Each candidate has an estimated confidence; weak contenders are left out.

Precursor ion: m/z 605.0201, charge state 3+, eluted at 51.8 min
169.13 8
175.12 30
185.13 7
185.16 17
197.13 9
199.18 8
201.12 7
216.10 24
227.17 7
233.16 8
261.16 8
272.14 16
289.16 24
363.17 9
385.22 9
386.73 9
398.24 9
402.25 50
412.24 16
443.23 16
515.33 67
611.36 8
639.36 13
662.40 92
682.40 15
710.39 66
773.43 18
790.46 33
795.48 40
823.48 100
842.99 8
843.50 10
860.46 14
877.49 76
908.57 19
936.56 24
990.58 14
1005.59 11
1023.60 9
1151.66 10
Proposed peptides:
1) GATGRPVALLSQFLLNR | 99%
Formula: C81H137N25O22
Monoisotopic mass: 1812.0370 Da
Explained intensity: 96%
Cleavages seen: 12 of 16
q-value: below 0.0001
Explained peaks:
m/z 169.13: int PV-CO
m/z 175.12: y1
m/z 185.13: int AL
m/z 197.13: int PV
m/z 199.18: int LL-CO
m/z 201.12: int LS
m/z 216.10: int SQ
m/z 227.17: int LL
m/z 233.16: int FL-CO
m/z 261.16: int FL
m/z 272.14: y2-NH3
m/z 289.16: y2
m/z 363.17: int SQF
m/z 385.22: y3-NH3
m/z 402.25: y3
m/z 412.24: b9^2
m/z 443.23: b5
m/z 515.33: y4
m/z 611.36: a7
m/z 639.36: b7
m/z 662.40: y5
m/z 682.40: a8
m/z 710.39: b8
m/z 773.43: y6-NH3
m/z 790.46: y6
m/z 795.48: a9
m/z 823.48: b9
m/z 842.99: y15^2
m/z 843.50: y15^2 M+1
m/z 860.46: y7-NH3
m/z 877.49: y7
m/z 908.57: a10
m/z 936.56: b10
m/z 990.58: y8
m/z 1005.59: b11-H2O
m/z 1023.60: b11
m/z 1151.66: b12

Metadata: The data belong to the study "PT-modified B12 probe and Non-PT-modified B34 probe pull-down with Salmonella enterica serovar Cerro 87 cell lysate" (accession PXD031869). The biological material was derived from Salmonella enterica subsp. enterica serovar Cerro. Sample conditions: strain: Cerro 87; material: cell lysate pull-down; medium: LB; treatment: PT-modified DNA probe B12 pull-down. The protease here was trypsin. Spectra were acquired on Q Exactive.